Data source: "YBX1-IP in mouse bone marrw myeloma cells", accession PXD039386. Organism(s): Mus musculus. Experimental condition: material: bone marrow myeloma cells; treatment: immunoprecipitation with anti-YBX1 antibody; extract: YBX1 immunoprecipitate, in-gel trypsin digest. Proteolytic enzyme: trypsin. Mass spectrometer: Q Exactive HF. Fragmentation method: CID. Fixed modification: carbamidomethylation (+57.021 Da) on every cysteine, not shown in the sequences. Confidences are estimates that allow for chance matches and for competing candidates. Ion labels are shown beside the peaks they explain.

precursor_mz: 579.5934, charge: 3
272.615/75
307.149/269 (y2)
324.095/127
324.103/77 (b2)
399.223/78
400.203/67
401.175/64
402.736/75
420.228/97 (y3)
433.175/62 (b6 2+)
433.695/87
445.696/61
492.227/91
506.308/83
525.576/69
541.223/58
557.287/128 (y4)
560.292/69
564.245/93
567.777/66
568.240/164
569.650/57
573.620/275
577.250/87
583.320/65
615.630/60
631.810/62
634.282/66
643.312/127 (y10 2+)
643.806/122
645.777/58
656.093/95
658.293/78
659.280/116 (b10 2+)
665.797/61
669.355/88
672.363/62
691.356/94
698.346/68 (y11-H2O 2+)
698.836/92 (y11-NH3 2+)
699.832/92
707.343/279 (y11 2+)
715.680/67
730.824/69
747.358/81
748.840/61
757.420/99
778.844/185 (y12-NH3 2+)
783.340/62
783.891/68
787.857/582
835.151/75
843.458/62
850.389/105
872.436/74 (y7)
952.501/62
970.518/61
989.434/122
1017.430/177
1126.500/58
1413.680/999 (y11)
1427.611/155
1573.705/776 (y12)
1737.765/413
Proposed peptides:
#1 YCQRPCDSLHLCK (99%)
PTMs: only the fixed ones | Formula: C71H113N23O22S3 | Calculated monoisotopic mass: 1735.7593 Da | Intensity explained: 39% | Backbone bonds with an ion: 7 of 12 | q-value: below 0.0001 | From protein: Zinc finger CCCH-type antiviral protein 1 (Zc3hav1, Q3UPF5) | Protein's organism: Mus musculus | Neutral mass: 1735.758 Da